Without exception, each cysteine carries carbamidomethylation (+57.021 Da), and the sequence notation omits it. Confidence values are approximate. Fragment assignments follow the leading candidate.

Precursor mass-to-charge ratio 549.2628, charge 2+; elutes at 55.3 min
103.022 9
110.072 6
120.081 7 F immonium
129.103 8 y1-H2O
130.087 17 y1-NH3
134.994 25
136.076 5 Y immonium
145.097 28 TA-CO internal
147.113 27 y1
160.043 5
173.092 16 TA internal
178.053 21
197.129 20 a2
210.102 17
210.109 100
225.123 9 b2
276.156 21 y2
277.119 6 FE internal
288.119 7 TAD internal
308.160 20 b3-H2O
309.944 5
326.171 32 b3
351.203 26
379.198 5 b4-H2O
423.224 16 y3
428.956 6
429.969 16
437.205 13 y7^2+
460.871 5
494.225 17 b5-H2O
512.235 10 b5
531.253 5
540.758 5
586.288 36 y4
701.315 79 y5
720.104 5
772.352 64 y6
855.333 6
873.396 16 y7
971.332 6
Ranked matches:
1) [-17.0265]-QLTADYFEK, 0.99
Elemental formula: C51H72N10O17
Precursor error: +3.1 ppm
Precursor neutral mass: 1096.511 Da
Order taken from the database: Q1-L2

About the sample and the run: Organism: Homo sapiens. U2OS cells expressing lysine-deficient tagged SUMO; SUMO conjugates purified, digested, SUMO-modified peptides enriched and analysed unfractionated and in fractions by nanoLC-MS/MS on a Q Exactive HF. Conditions of this sample: strain: U2OS; material: cells; method: Q Exactive HF; fraction: F1. Protease for the digest: trypsin. Which fragmentation method? HCD.